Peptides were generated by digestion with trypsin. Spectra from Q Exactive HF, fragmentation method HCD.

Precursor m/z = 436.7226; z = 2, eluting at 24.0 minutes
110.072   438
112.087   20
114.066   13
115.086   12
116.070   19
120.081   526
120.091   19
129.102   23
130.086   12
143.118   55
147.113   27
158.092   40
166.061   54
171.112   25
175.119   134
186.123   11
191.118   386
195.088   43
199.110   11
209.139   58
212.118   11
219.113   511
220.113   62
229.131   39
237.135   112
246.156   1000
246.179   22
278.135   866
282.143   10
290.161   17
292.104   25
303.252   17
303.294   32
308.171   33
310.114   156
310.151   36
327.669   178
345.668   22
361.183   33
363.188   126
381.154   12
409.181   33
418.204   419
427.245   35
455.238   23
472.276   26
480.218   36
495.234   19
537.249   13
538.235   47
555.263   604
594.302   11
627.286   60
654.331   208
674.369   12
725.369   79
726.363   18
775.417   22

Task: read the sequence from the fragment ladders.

The precursor ion (m/z 436.7226, charge 2+) has a neutral mass of 871.431 Da.

In the y series, reading runs from the C-terminus and begins at water plus a proton (19.018):
y1 175.119: +156.101 = R
y2 246.156: +71.037 = A
y3 361.183: +115.027 = D
y4 418.204: +57.021 = G
y5 555.263: +137.059 = H
y6 654.331: +99.068 = V
y7 725.369: +71.038 = A
From the last y ion to the whole peptide (MH+): 147.07 = F

Start at 1.007 (a proton) and follow the b series from the N-terminus:
b2 219.113: +218.106 = a gap that may be A + F (this step gives no order)
b4 455.238: +236.125 = a gap that may be H + V (this step gives no order)
b6 627.286: +172.048 = a gap that may be D + G (this step gives no order)
Beyond the last b ion, up to the whole peptide (MH+, less water): 227.14 = a gap that may be A + R, or L/I + N, or Q + V (this step gives no order)

The matching peptide is FAVHGDAR; 871.430 Da is its calculated mass.

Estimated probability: 99%
Fragment matches:
- 246.156: y2
- 278.135: y5^2
- 555.263: y5
- 120.081: immonium F
- 219.113: b2
- 110.072: immonium H
- 418.204: y4
- 191.118: a2
- 654.331: y6
- 327.669: y6^2
- 310.114: int. HGD
- 175.119: y1
- 363.188: y7^2
- 237.135: int. VH
- 725.369: y7
- 627.286: b6
- 209.139: int. VH-CO
- 143.118: int. AV-CO
- 538.235: y5-NH3
- 195.088: int. HG
- 158.092: y1-NH3
- 229.131: y2-NH3
- 427.245: a4
- 308.171: int. AVH
- 409.181: int. VHGD
- 361.183: y3
- 171.112: int. AV
- 455.238: b4
- 112.087: immonium R-NH3
- 537.249: y5-H2O
- 381.154: int. HGDA